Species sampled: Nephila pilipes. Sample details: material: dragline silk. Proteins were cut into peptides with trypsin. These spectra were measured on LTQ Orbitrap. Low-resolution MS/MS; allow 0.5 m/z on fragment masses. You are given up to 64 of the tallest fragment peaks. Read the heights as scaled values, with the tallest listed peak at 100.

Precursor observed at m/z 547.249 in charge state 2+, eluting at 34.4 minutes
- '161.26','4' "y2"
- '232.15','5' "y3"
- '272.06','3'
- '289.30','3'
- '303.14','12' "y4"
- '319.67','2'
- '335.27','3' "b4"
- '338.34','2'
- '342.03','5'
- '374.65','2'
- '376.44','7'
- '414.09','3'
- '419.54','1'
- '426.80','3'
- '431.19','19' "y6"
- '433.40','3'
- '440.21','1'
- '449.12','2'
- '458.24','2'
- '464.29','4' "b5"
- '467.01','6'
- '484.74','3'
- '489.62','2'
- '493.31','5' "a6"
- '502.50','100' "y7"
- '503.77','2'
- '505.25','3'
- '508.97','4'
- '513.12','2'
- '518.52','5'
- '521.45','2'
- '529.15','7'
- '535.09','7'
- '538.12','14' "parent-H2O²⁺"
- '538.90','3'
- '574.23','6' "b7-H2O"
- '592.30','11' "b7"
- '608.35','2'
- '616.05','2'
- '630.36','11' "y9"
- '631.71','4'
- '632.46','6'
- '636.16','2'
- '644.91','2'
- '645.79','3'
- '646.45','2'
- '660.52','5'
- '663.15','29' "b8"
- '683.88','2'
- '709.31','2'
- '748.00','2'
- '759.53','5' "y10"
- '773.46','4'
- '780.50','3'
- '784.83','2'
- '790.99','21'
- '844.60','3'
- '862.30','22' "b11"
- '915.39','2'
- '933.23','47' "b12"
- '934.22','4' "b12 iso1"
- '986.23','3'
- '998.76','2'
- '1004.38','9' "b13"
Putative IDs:
1) GYGGEGAAGAAAAA | 99%
Intensity explained: 67%
Cleavages seen: 8 of 13
Species: Nephila pilipes
Observed mass: 1092.483 Da
Specificity: one end was not made by the enzyme